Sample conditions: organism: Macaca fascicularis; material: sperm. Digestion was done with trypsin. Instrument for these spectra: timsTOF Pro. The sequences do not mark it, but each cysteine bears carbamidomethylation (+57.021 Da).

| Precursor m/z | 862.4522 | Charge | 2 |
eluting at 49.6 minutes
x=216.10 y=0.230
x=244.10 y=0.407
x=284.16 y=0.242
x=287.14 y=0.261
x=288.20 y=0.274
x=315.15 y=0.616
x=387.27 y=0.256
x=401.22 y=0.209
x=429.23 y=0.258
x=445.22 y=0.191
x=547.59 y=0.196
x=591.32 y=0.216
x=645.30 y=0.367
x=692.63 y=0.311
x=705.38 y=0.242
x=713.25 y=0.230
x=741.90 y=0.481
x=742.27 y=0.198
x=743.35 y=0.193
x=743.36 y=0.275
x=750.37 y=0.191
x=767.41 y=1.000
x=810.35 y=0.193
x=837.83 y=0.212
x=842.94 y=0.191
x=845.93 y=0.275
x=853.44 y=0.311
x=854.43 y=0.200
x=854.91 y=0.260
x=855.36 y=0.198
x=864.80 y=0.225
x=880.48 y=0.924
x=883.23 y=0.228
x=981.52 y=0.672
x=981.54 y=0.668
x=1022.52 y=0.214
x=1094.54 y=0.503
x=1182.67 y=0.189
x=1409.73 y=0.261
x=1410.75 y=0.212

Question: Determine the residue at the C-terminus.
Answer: Arginine (R)

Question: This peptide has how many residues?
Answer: 15 residues.

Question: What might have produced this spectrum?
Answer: GWALDTVTIHNEVLR
Assignment confidence: almost certain, 99%
Also possible: none close

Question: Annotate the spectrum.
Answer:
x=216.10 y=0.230 ?
x=244.10 y=0.407 b2
x=284.16 y=0.242 ?
x=287.14 y=0.261 a3
x=288.20 y=0.274 y2
x=315.15 y=0.616 b3
x=387.27 y=0.256 y3
x=401.22 y=0.209 ?
x=429.23 y=0.258 int(LDTV)
x=445.22 y=0.191 ?
x=547.59 y=0.196 ?
x=591.32 y=0.216 y10^2
x=645.30 y=0.367 ?
x=692.63 y=0.311 ?
x=705.38 y=0.242 y12^2
x=713.25 y=0.230 ?
x=741.90 y=0.481 ?
x=742.27 y=0.198 ?
x=743.35 y=0.193 ?
x=743.36 y=0.275 b7
x=750.37 y=0.191 y6-NH3
x=767.41 y=1.000 y6
x=810.35 y=0.193 ?
x=837.83 y=0.212 ?
x=842.94 y=0.191 ?
x=845.93 y=0.275 ?
x=853.44 y=0.311 parent-H2O^2
x=854.43 y=0.200 ?
x=854.91 y=0.260 ?
x=855.36 y=0.198 ?
x=864.80 y=0.225 ?
x=880.48 y=0.924 y7
x=883.23 y=0.228 ?
x=981.52 y=0.672 ?
x=981.54 y=0.668 y8
x=1022.52 y=0.214 ?
x=1094.54 y=0.503 b10
x=1182.67 y=0.189 ?
x=1409.73 y=0.261 ?
x=1410.75 y=0.212 ?

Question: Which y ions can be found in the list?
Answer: y2, y3, y6, y7, y8, y10 and y12.

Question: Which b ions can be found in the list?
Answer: b2, b3, b7 and b10.